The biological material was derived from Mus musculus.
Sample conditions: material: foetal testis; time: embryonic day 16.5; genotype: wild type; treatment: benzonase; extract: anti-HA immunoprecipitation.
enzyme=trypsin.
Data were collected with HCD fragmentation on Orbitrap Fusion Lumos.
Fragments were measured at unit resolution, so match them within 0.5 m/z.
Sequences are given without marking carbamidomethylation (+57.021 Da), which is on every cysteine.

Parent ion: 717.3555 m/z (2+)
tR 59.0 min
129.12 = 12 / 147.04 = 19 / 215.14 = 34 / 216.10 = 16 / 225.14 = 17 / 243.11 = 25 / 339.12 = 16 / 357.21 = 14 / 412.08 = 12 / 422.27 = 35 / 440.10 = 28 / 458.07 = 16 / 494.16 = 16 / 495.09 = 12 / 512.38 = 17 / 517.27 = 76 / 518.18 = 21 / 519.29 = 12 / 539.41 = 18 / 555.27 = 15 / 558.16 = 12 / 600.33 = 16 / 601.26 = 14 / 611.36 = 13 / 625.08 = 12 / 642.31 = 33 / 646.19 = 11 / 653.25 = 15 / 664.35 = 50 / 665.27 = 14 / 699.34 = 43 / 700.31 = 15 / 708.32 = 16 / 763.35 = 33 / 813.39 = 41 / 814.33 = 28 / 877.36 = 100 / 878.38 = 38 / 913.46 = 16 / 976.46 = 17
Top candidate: ELNTVNVM[Oxidation]PSASR (99%)
Modified residues: oxidation on M8
Theoretical neutral mass: 1432.6980 Da
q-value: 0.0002
Order taken from the database: E1-L2, P9-R13
Interpreted peaks:
215.14 → a(2)
225.14 → b(2)-H2O
243.11 → b(2)
339.12 → b(3)-H2O
357.21 → b(3)
440.10 → b(4)-H2O
458.07 → b(4)
517.27 → y(5)
518.18 → y(5) isotope
539.41 → y(10) 2+
653.25 → b(6)-H2O
664.35 → y(6)
665.27 → y(6) isotope
708.32 → p-H2O 2+
763.35 → y(7)
877.36 → y(8)
878.38 → y(8) isotope
976.46 → y(9)